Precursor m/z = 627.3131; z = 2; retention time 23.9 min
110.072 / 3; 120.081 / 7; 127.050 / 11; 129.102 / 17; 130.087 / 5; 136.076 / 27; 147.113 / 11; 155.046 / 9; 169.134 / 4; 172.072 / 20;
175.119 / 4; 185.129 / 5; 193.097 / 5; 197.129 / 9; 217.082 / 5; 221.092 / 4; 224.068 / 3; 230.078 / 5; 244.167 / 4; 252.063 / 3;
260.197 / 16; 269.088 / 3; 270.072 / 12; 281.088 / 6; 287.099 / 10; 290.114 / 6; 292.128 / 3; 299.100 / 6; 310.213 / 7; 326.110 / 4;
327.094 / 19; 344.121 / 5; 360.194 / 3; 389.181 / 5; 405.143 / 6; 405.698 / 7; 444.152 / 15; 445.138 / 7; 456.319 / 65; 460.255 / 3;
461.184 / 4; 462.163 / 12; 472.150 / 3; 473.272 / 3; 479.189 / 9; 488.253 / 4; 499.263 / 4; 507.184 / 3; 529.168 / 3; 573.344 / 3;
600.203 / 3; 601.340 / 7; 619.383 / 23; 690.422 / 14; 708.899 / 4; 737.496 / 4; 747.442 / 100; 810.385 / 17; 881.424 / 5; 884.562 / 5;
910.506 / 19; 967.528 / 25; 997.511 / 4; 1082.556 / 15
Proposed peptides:
* GNDGYGAYPVLK [firm]
Molecular formula: C57H84N14O18
Monoisotopic mass: 1252.6088 Da
Precursor mass error: +2.3 ppm
Explained intensity: 72%
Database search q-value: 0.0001
Protein: Molybdenum cofactor biosynthesis protein:MoeA N-terminal region, domain I and II:MoeA C-terminal, domain IV (MMP0545, Q6LZS8)
Position in protein: 347-358
Organism: Methanococcus maripaludis
Observed mass: 1252.612 Da
Fragment assignments:
- y7, 747.442
- y4, 456.319
- immonium Y, 136.076
- y9, 967.528
- y5, 619.383
- b2, 172.072
- y8, 910.506
- b4-NH3, 327.094
- y1-H2O, 129.102
- y2, 260.197
- y10, 1082.556
- y6, 690.422
- b3-NH3, 270.072
- y1, 147.113
- b3, 287.099
- b2-NH3, 155.046
- a5, 479.189
- PV internal, 197.129
- PVL internal, 310.213
- GY-CO internal, 193.097
- b4, 344.121
- y1-NH3, 130.087
- ND internal, 230.078
- GAYP internal, 389.181
- b4-H2O, 326.110
- PV-CO internal, 169.134
- GY internal, 221.092
- YGA internal, 292.128
- b5, 507.184
- YPV internal, 360.194
- b3-H2O, 269.088
Further peaks fit a co-eluting peptide: KVIVTPVFLAPGNHTER, 3+, precursor 626.69. Ions: y1 175.119, b7 737.496, y7 810.385, y8 881.424, b8 884.562

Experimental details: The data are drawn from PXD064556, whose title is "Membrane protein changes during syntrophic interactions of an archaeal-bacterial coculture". Organisms in this study: Nitratidesulfovibrio vulgaris str. Hildenborough and Methanococcus maripaludis S2. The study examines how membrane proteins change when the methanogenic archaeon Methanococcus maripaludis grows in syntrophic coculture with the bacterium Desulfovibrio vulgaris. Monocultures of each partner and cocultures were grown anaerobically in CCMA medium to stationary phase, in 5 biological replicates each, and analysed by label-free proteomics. Experimental condition: treatment: monoculture; material: whole cells; medium: CCMA medium, anaerobic, 37 °C; time: stationary phase. Proteolysis was carried out with trypsin. Which instrument and fragmentation? Orbitrap Exploris 480 and HCD.